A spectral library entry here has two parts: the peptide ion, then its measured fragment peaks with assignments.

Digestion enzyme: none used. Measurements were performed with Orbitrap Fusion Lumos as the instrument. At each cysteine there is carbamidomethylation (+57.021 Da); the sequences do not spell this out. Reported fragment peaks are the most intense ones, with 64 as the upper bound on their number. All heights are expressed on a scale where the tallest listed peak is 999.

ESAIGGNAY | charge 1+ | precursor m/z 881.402
[110.071, 73]; [129.101, 73];
[136.075, 107] = imm. Y; [157.133, 180];
[158.092, 108]; [171.112, 74];
[172.071, 156]; [178.153, 71];
[181.060, 81]; [185.128, 56];
[186.086, 163]; [199.071, 305];
[217.081, 137] = b2; [224.102, 288];
[229.092, 574] = internal GGN; [230.076, 60];
[242.112, 78]; [243.108, 127] = internal GNA;
[252.096, 110]; [253.118, 201] = y2;
[255.108, 176]; [269.075, 124];
[270.107, 999]; [272.134, 343];
[288.118, 786] = b3; [300.129, 864] = internal GGNA;
[313.112, 71]; [314.133, 79];
[327.129, 112]; [342.175, 190] = internal IGGN;
[350.134, 98]; [355.196, 376];
[361.149, 126]; [368.191, 314];
[373.207, 203] = a4; [383.191, 175] = b4-H2O;
[384.149, 112]; [385.218, 73];
[389.144, 76]; [396.186, 125];
[401.202, 86] = b4; [402.161, 85];
[407.155, 78] = y4-NH3; [412.145, 61];
[413.213, 240]; [418.170, 449];
[440.213, 173] = b5-H2O; [446.166, 67];
[463.192, 97]; [464.176, 303] = y5-NH3;
[469.238, 62]; [481.166, 132];
[484.250, 78]; [497.235, 132] = b6-H2O;
[499.176, 132]; [516.201, 62];
[566.255, 82]; [577.260, 88] = y6-NH3;
[584.266, 122]; [594.246, 68];
[612.257, 87] = b7-NH3; [629.287, 73] = b7;
[682.314, 201] = b8-H2O; [700.325, 84] = b8
Reliability: 99%

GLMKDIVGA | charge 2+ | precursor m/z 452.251
[101.071, 69]; [104.053, 78] = imm. M;
[120.080, 52]; [122.080, 34];
[129.065, 44] = y2-H2O; [129.102, 251] = internal VG-CO;
[131.081, 40]; [132.101, 45];
[136.075, 41]; [143.118, 639] = a2;
[147.076, 985] = y2; [157.097, 66] = internal VG;
[159.076, 106]; [171.112, 130] = b2;
[183.149, 92]; [201.122, 55];
[223.020, 42]; [230.113, 54];
[233.164, 45]; [246.143, 43] = y3;
[260.141, 139] = internal MK; [277.030, 40];
[294.057, 98]; [315.685, 69];
[328.184, 42] = internal DIV; [342.708, 40];
[357.211, 88] = internal KDI; [375.168, 172] = internal MKD;
[385.206, 92] = internal DIVG; [396.226, 36];
[399.223, 54]; [430.247, 55] = b4;
[456.280, 145] = internal KDIV; [457.226, 77];
[460.257, 88]; [474.237, 32];
[484.271, 40]; [487.248, 79];
[487.299, 33]; [488.252, 176] = internal LMKD;
[489.302, 82]; [527.262, 151] = b5-H2O;
[545.274, 522] = b5; [559.325, 68];
[580.307, 166]; [587.322, 154];
[599.315, 34]; [602.351, 161] = y6;
[612.346, 37]; [617.345, 43];
[618.346, 112]; [630.362, 266] = a6;
[640.346, 77] = b6-H2O; [644.341, 197];
[658.358, 999] = b6; [693.390, 273];
[715.378, 64] = y7-H2O; [729.428, 128] = a7;
[731.427, 90]; [733.387, 238] = y7;
[757.423, 205] = b7; [790.444, 659];
[814.448, 51] = b8; [975.590, 83]
Reliability: 99%

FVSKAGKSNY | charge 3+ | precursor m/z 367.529
[104.070, 21]; [110.071, 49];
[119.048, 19]; [120.080, 999] = imm. F;
[129.102, 544]; [136.075, 254] = imm. Y;
[155.117, 28]; [159.112, 37] = internal VS-CO;
[165.054, 61]; [171.112, 16];
[182.081, 68] = y1; [186.123, 37] = internal GK;
[187.107, 29] = internal VS; [198.123, 29] = internal SK-H2O;
[199.107, 23]; [216.134, 87] = internal SK;
[216.977, 25]; [219.137, 15];
[219.149, 204] = a2; [234.987, 28];
[243.152, 55]; [246.169, 24];
[247.143, 34] = b2; [257.159, 40] = internal KAG;
[269.159, 19] = internal SKA-H2O; [285.154, 16];
[287.169, 14] = internal SKA; [311.674, 16];
[313.829, 26]; [344.192, 51] = internal SKAG;
[361.696, 28]; [365.164, 15];
[375.692, 36] = y7-NH3²⁺; [379.632, 14];
[384.204, 25] = y7²⁺; [404.195, 14];
[405.210, 45]; [419.707, 22];
[427.720, 27] = y8²⁺; [441.208, 20];
[454.745, 19]; [458.234, 40];
[459.217, 21]; [472.288, 15];
[487.261, 17]; [508.249, 35];
[523.252, 27]; [543.259, 29];
[568.271, 61] = y5; [594.288, 38];
[607.317, 18]; [622.285, 28] = y6-NH3;
[639.307, 218] = y6; [656.336, 26];
[673.359, 22]; [674.345, 28];
[763.015, 17]; [767.404, 29] = y7;
[768.022, 22]; [854.435, 55] = y8;
[871.934, 19]; [945.328, 19];
[1060.731, 19]; [1110.981, 22]
Reliability: 99%

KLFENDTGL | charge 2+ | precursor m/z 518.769
[102.055, 123] = imm. E; [110.072, 115];
[118.086, 190]; [120.081, 690] = imm. F;
[129.102, 999]; [132.102, 965] = y1;
[136.075, 501]; [143.118, 351];
[165.054, 147]; [173.128, 191];
[182.081, 368]; [189.123, 524] = y2;
[199.180, 259]; [201.122, 91];
[215.138, 115]; [226.154, 102];
[227.174, 92]; [233.149, 330];
[247.106, 95]; [279.169, 198];
[293.112, 268]; [356.145, 105];
[389.253, 101] = b3; [419.132, 110];
[441.067, 163]; [447.127, 124];
[451.229, 140]; [523.322, 92];
[564.312, 115]; [567.323, 97];
[579.287, 126]; [596.339, 96];
[656.242, 137]; [669.318, 101];
[680.409, 175]; [684.314, 125];
[694.302, 312]; [730.366, 107];
[734.329, 156]; [741.345, 111];
[747.363, 376] = b6; [758.366, 576];
[773.429, 93]; [779.391, 142];
[787.284, 145]; [793.421, 126];
[807.386, 848]; [811.427, 372];
[813.377, 105]; [815.409, 110];
[830.402, 92] = b7-H2O; [848.409, 248] = b7;
[870.321, 113]; [877.442, 122] = a8;
[887.424, 163] = b8-H2O; [888.327, 163];
[888.413, 107] = b8-NH3; [894.408, 107];
[905.432, 541] = b8; [906.343, 95];
[906.424, 201]; [920.465, 251];
[924.512, 177]; [938.495, 177]
Reliability: 95%